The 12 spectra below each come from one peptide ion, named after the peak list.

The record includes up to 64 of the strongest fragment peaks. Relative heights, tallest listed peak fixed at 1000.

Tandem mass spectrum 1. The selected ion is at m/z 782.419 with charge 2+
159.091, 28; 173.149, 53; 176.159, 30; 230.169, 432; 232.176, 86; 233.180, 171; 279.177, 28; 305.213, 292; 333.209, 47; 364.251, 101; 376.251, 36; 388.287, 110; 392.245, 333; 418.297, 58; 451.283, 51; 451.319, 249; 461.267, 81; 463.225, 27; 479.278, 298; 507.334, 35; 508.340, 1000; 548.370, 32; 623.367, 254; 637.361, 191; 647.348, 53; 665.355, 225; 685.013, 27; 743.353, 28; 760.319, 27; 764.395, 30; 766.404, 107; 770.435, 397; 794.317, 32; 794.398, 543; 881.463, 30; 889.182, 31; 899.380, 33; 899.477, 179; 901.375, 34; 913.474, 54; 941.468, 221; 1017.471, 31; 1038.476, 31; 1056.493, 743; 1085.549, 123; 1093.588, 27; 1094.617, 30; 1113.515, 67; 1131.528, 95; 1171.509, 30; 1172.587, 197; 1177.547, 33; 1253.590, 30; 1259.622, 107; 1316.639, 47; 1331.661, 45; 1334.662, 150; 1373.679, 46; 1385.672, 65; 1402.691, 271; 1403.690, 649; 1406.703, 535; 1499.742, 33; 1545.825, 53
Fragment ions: 159.091 imm W; 305.213 intact tag; 364.251 a1; 392.245 b1; 451.283 a2; 451.319 y1; 461.267 b2-H2O; 479.278 b2; 508.340 y2; 623.367 y3; 637.361 a3; 647.348 b3-H2O; 665.355 b3; 766.404 a4; 770.435 y4; 794.398 b4; 881.463 y5-H2O; 899.477 y5; 913.474 a5; 941.468 b5; 1038.476 b6-H2O; 1056.493 b6; 1085.549 y6; 1113.515 b7; 1172.587 y7
Best hit: [+304.2071]-SSWEFDGK[+304.2071]
Probability correct: 0.99
Formula: C59[13C]14H108N12[15N]4O21 | Explained intensity: 61% | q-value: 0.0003

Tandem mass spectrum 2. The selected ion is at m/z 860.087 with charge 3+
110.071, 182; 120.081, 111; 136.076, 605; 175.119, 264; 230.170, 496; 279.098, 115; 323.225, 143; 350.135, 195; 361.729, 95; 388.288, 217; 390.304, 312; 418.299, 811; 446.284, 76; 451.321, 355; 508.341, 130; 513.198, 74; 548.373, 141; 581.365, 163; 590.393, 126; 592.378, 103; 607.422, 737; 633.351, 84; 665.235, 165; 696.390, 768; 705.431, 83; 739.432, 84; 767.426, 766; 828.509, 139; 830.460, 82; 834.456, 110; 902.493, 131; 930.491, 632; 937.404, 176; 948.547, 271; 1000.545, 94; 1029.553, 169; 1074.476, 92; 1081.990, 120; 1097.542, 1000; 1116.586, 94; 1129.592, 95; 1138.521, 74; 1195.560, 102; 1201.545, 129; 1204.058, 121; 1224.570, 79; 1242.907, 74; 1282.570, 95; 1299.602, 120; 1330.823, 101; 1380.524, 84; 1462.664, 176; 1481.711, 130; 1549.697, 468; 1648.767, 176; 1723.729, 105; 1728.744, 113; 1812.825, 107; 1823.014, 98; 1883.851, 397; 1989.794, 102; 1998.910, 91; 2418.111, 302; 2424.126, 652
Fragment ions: 136.076 imm Y; 279.098 internal YD; 350.135 internal YDA; 361.729 y3 2+; 390.304 a1; 418.299 b1; 451.321 y1; 513.198 internal YDAY; 581.365 b2; 590.393 y2-NH3; 607.422 y2; 696.390 b3; 739.432 a4; 767.426 b4; 902.493 a5; 930.491 b5; 948.547 y5; 1029.553 b6; 1097.542 y6; 1116.586 b7; 1282.570 y8-NH3; 1299.602 y8; 1462.664 y9; 1481.711 b10; 1549.697 y10; 1648.767 y11
Best hit: [+304.2071]-LYDAYVSYSDC[+45.9877]PEDRK[+304.2071]
Probability correct: 0.90

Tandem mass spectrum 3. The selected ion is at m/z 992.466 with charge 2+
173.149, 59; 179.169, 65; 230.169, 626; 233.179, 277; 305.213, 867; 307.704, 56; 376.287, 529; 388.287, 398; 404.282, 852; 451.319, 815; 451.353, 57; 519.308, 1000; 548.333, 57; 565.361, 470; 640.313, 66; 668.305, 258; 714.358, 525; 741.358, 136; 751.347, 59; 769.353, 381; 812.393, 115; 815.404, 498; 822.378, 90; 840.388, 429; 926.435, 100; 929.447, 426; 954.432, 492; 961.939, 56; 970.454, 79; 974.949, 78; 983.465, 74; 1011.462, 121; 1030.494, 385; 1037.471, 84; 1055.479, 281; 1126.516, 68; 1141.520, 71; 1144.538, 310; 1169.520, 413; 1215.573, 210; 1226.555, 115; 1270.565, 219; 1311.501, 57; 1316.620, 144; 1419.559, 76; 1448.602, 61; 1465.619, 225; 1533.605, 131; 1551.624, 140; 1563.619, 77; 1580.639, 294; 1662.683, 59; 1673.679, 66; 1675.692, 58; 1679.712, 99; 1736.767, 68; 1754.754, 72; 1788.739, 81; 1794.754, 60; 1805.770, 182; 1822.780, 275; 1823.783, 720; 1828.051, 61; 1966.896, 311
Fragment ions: 305.213 intact tag; 376.287 a1; 404.282 b1; 451.319 y1; 519.308 b2; 548.333 y2-NH3; 565.361 y2; 640.313 a3; 668.305 b3; 714.358 y3; 741.358 a4; 751.347 b4-H2O; 769.353 b4; 812.393 a5; 815.404 y4; 822.378 b5-H2O; 840.388 b5; 926.435 a6; 929.447 y5; 954.432 b6; 983.465 prec-H2O 2+; 1030.494 y6; 1037.471 b7-H2O; 1055.479 b7; 1126.516 y7-H2O; 1141.520 a8; 1144.538 y7; 1169.520 b8; 1215.573 y8; 1270.565 b9; 1316.620 y9; 1419.559 b10; 1448.602 y10-NH3; 1465.619 y10; 1533.605 b11; 1563.619 y11-NH3; 1580.639 y11
Best hit: [+304.2071]-VDC[+45.9877]TANTNTC[+45.9877]NK[+304.2071]
Probability correct: 0.90

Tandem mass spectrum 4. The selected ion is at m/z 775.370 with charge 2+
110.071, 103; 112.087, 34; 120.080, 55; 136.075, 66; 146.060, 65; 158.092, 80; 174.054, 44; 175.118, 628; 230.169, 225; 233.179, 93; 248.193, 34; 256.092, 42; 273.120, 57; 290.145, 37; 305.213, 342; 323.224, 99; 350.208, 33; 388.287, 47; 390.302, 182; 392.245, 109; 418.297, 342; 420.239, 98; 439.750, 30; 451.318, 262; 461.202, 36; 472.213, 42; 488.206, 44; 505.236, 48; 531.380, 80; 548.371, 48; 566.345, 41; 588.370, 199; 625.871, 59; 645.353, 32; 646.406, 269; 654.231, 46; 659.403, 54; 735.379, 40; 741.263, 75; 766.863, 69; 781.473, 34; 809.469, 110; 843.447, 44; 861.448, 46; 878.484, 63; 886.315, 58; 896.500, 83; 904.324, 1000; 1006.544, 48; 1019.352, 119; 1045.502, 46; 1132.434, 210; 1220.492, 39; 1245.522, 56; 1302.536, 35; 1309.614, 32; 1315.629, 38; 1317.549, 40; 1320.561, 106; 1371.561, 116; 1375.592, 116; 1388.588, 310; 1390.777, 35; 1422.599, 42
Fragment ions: 112.087 imm R-NH3; 136.075 imm Y; 158.092 y1-NH3; 175.118 y1; 273.120 y2-NH3; 290.145 y2; 305.213 intact tag; 390.302 a1; 418.297 b1; 488.206 y4-NH3; 505.236 y4; 531.380 b2; 646.406 b3; 654.231 y5; 741.263 y6; 781.473 a4; 809.469 b4; 878.484 b5-H2O; 886.315 y7-H2O; 896.500 b5; 904.324 y7; 1019.352 y8; 1045.502 b6; 1132.434 y9
Best hit: [+304.2071]-ILDYSC[+45.9877]SQDR
Probability correct: 0.90

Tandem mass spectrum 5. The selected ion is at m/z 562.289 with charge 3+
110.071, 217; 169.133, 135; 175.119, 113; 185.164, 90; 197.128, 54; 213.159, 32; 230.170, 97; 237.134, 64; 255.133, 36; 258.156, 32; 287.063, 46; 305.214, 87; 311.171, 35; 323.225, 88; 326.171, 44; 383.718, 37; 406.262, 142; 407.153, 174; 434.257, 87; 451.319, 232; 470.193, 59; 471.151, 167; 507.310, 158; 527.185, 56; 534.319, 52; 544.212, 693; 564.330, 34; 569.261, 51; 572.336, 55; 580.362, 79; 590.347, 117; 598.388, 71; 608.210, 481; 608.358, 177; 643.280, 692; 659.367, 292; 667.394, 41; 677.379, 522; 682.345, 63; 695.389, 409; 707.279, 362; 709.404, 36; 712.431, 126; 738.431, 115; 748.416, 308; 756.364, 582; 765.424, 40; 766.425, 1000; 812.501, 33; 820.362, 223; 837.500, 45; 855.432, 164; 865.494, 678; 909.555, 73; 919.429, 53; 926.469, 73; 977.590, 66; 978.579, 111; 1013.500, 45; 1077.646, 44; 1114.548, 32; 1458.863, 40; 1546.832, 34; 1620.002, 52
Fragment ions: 110.071 imm H; 175.119 y1; 185.164 internal VI-CO; 213.159 internal VI; 237.134 internal VH; 258.156 y2-CH4SO; 287.063 internal HC[+45.9877]; 305.214 intact tag; 406.262 b1; 407.153 y3-CH4SO; 471.151 y3; 507.310 b2; 544.212 y4-CH4SO; 580.362 a3; 590.347 b3-H2O; 608.210 y4; 608.358 b3; 643.280 y5-CH4SO; 667.394 a4; 677.379 b4-H2O; 695.389 b4; 707.279 y5; 738.431 a5; 748.416 b5-H2O; 756.364 y6-CH4SO; 766.425 b5; 820.362 y6; 837.500 a6; 855.432 y7-CH4SO; 865.494 b6; 919.429 y7; 926.469 y8-CH4SO; 978.579 b7; 1013.500 y9-CH4SO; 1077.646 b8; 1114.548 y10-CH4SO
Best hit: [+304.2071]-TTTSAVIVHC[+45.9877]M[+15.9949]R
Probability correct: 0.90

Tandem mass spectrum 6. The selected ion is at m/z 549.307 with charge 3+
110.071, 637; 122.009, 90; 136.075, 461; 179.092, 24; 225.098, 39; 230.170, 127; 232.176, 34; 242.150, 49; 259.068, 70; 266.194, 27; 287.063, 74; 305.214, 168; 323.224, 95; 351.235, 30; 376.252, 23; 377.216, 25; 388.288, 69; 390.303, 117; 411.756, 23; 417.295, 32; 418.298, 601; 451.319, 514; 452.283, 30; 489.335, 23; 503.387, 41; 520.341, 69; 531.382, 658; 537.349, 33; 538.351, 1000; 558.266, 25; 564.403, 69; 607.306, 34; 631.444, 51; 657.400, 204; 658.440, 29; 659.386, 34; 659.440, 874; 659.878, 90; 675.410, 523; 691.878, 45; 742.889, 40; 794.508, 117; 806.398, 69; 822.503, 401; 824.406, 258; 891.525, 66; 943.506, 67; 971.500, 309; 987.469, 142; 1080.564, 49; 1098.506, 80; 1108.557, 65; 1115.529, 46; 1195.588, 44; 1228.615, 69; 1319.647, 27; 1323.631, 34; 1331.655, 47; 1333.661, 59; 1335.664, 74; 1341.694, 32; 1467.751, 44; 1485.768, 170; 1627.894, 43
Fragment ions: 110.071 imm H; 136.075 imm Y; 225.098 internal HS; 242.150 internal IQ; 259.068 internal C[+45.9877]H-CO; 287.063 internal C[+45.9877]H; 305.214 intact tag; 390.303 a1; 418.298 b1; 451.319 y1; 503.387 a2; 520.341 y2-H2O; 531.382 b2; 538.351 y2; 558.266 y6 2+; 631.444 a3; 657.400 y3-H2O; 659.440 b3; 675.410 y3; 794.508 a4; 806.398 y4-H2O; 822.503 b4; 824.406 y4; 943.506 a5; 971.500 b5; 987.469 y5; 1080.564 a6; 1098.506 y6-NH3; 1108.557 b6; 1115.529 y6; 1195.588 b7; 1228.615 y7
Best hit: [+304.2071]-LIQYC[+45.9877]HSK[+304.2071]
Probability correct: 0.90

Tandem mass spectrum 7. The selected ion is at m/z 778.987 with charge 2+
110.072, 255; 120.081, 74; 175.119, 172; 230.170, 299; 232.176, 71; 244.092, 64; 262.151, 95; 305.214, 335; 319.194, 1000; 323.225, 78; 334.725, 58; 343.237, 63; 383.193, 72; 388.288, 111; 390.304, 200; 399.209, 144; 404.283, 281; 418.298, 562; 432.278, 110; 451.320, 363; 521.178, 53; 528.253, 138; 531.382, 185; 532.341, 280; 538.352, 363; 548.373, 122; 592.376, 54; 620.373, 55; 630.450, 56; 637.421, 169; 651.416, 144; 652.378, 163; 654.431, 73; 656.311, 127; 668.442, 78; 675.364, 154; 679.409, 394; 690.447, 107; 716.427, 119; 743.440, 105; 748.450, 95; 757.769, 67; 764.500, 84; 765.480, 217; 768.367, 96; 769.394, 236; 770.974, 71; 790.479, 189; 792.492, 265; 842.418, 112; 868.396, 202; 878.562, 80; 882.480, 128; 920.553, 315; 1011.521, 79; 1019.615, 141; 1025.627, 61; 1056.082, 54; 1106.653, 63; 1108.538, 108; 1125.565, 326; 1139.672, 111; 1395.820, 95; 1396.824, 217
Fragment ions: 120.081 imm F; 305.214 intact tag; 390.304 a1; 418.298 b1; 451.320 y1; 532.341 b2; 538.352 y2; 637.421 y3; 651.416 a3; 679.409 b3; 748.450 y4-NH3; 764.500 a4; 765.480 y4; 792.492 b4; 878.562 y5; 920.553 b5; 1019.615 b6; 1025.627 y6; 1106.653 b7; 1139.672 y7
Best hit: [+304.2071]-LNFIQVSK[+304.2071]
Probability correct: 0.99
Formula: C60[13C]14H123N13[15N]4O18 | Explained intensity: 40% | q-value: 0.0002

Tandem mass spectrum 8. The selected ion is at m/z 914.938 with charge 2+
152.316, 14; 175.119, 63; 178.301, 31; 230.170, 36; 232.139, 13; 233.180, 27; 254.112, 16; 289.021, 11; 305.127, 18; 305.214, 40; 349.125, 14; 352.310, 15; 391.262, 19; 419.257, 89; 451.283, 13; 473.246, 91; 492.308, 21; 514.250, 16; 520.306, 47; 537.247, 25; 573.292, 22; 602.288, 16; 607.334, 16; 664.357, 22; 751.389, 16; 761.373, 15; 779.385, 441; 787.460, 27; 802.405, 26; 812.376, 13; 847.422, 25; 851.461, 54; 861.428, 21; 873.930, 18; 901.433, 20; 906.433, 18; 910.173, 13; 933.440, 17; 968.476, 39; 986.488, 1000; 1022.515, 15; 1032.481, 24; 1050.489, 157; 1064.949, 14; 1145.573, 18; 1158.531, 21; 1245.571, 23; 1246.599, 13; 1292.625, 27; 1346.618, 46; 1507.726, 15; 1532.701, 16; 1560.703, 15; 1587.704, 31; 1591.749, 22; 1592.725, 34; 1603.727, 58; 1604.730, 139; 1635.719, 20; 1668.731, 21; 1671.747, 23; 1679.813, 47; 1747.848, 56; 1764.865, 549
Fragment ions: 175.119 y1; 305.127 y2-NH3; 305.214 intact tag; 391.262 a1; 419.257 b1; 473.246 y4-CH4SO; 492.308 a2; 514.250 internal PSSLE; 520.306 b2; 537.247 y4; 602.288 y5-CH4SO; 607.334 b3; 664.357 b4; 751.389 a5; 761.373 b5-H2O; 779.385 b5; 802.405 y7-CH4SO; 906.433 prec-NH3 2+; 986.488 y9-CH4SO; 1032.481 b8-H2O; 1050.489 b8; 1145.573 b9-H2O; 1158.531 y11-CH4SO; 1245.571 y12-CH4SO; 1292.625 b10; 1346.618 y13-CH4SO; 1507.726 b12
Best hit: [+304.2071]-NTSGDPSSLESQM[+15.9949]R
Probability correct: 0.99
Formula: C66[13C]7H122N20[15N]2O30S | Explained intensity: 60% | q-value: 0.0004

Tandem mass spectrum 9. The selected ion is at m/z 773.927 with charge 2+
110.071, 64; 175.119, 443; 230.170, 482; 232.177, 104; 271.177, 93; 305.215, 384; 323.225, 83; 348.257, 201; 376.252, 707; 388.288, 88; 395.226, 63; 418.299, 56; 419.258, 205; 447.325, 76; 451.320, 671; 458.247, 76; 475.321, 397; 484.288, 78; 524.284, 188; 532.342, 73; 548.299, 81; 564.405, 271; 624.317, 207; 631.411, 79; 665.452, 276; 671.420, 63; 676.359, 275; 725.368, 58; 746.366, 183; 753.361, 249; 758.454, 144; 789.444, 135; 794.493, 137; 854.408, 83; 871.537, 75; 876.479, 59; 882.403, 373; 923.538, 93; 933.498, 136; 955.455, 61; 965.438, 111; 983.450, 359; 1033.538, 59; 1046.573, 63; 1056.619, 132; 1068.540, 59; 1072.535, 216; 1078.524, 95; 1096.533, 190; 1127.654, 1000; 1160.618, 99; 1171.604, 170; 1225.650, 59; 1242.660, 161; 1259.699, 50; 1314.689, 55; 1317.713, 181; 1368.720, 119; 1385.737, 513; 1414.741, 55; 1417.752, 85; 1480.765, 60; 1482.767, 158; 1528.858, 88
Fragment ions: 305.215 intact tag; 348.257 a1; 376.252 b1; 447.325 a2; 451.320 y1; 475.321 b2; 564.405 y2; 624.317 b3; 665.452 y3; 725.368 a4; 753.361 b4; 794.493 y4; 854.408 a5; 882.403 b5; 923.538 y5; 955.455 a6; 965.438 b6-H2O; 983.450 b6; 1068.540 a7; 1072.535 y6; 1078.524 b7-H2O; 1096.533 b7; 1171.604 y7
Best hit: [+304.2071]-AVC[+45.9877]EETLK[+304.2071]
Probability correct: 0.90

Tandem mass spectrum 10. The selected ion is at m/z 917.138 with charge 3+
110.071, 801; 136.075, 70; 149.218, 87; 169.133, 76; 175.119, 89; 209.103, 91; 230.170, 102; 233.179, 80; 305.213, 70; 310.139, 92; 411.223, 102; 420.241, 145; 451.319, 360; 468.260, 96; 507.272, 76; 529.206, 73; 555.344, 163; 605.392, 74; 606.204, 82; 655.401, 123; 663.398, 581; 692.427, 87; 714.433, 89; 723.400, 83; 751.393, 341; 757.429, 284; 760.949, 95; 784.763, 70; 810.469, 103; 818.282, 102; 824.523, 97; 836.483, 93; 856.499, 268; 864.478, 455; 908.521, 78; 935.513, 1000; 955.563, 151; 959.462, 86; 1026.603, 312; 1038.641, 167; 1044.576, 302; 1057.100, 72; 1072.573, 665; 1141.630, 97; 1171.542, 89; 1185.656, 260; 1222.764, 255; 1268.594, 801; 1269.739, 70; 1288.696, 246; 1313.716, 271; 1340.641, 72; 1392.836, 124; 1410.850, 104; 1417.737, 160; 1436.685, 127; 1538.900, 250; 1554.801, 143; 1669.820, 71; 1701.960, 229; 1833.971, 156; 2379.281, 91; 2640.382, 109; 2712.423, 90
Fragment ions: 110.071 imm H; 209.103 internal AH; 305.213 intact tag; 310.139 internal PPD; 420.241 b1; 451.319 y1; 507.272 b2; 606.204 internal PPDC[+45.9877]F; 663.398 y3; 723.400 a4; 751.393 b4; 810.469 y4; 836.483 a5; 864.478 b5; 935.513 b6; 959.462 y5; 1044.576 a7; 1072.573 b7; 1171.542 y7; 1185.656 b8; 1268.594 y8; 1313.716 b9; 1436.685 y10
Best hit: [+304.2071]-DSPFIAHIQPAPPDC[+45.9877]FPDK[+304.2071]
Probability correct: 0.90

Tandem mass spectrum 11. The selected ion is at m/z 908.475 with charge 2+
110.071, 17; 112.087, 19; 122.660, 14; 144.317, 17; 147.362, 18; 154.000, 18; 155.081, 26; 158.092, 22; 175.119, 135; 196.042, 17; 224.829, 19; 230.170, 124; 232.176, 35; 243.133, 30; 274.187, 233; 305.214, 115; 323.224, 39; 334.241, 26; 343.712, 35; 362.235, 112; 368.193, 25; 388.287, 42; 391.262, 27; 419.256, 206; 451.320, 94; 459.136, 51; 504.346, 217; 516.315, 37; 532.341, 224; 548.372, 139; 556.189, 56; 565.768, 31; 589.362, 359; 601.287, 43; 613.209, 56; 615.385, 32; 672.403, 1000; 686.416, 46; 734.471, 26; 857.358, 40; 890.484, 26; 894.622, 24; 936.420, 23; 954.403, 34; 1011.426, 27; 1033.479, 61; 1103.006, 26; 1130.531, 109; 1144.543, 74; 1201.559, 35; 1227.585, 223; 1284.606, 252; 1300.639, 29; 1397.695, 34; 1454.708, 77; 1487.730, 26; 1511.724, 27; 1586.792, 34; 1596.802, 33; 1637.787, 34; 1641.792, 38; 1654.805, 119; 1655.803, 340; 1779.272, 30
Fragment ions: 112.087 imm R-NH3; 155.081 internal GP; 158.092 y1-NH3; 175.119 y1; 243.133 internal LE; 274.187 y2; 305.214 intact tag; 334.241 a1; 362.235 b1; 391.262 a2; 419.256 b2; 459.136 internal PPC[+45.9877]D; 504.346 a3; 516.315 y4; 532.341 b3; 556.189 internal PPPC[+45.9877]D; 565.768 y10 2+; 589.362 b4; 613.209 internal PPPC[+45.9877]DG; 615.385 y5; 672.403 y6; 686.416 b5; 936.420 y8; 1033.479 y9; 1130.531 y10; 1144.543 b9; 1201.559 b10; 1227.585 y11; 1284.606 y12; 1300.639 b11; 1397.695 y13; 1454.708 y14
Best hit: [+304.2071]-GGIGPPPC[+45.9877]DGVLEVR
Probability correct: 0.90

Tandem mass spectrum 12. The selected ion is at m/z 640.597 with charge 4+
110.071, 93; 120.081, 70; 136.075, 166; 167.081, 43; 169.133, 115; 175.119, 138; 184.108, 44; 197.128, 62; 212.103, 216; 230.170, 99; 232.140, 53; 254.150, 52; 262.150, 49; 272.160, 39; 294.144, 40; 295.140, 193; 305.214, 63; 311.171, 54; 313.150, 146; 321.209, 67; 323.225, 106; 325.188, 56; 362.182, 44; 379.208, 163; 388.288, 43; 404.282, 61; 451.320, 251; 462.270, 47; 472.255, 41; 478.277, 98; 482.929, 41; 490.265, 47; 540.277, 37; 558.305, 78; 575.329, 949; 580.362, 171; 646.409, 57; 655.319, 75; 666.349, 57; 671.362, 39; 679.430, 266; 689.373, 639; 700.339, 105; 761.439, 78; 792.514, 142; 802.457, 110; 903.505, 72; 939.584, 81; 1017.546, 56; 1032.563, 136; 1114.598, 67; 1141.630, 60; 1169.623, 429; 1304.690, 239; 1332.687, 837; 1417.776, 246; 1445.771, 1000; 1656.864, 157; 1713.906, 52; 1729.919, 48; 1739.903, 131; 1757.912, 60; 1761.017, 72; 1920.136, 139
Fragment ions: 110.071 imm H; 120.081 imm F; 136.075 imm Y; 169.133 internal PV-CO; 175.119 y1; 184.108 internal PN-CO; 197.128 internal PV; 212.103 internal PN; 232.140 y2; 295.140 internal PNT-H2O; 305.214 intact tag; 311.171 internal NPV; 313.150 internal PNT; 325.188 internal IPN; 362.182 y3-NH3; 379.208 y3; 404.282 b1; 478.277 y4; 540.277 internal PNTLN; 558.305 y5-NH3; 575.329 y5; 646.409 b3; 689.373 y6; 761.439 b4; 802.457 y7; 903.505 y8; 1017.546 y9; 1032.563 b6; 1114.598 y10; 1141.630 a7; 1169.623 b7; 1304.690 a8; 1332.687 b8; 1417.776 a9; 1445.771 b9; 1656.864 b11; 1729.919 a12; 1739.903 b12-H2O; 1757.912 b12
Best hit: [+304.2071]-VIEDRDHYIPNTLNPVFGR
Probability correct: 0.99
Formula: C109[13C]7H180N30[15N]2O33 | Explained intensity: 77% | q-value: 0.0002

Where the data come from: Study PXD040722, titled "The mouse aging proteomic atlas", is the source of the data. Source organism: Mus musculus. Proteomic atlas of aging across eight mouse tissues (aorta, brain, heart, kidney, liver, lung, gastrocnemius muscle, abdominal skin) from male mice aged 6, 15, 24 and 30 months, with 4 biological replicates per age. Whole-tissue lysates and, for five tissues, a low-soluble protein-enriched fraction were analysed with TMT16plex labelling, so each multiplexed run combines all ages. Protein digestion was performed with trypsin. The instrument was Orbitrap Fusion Lumos.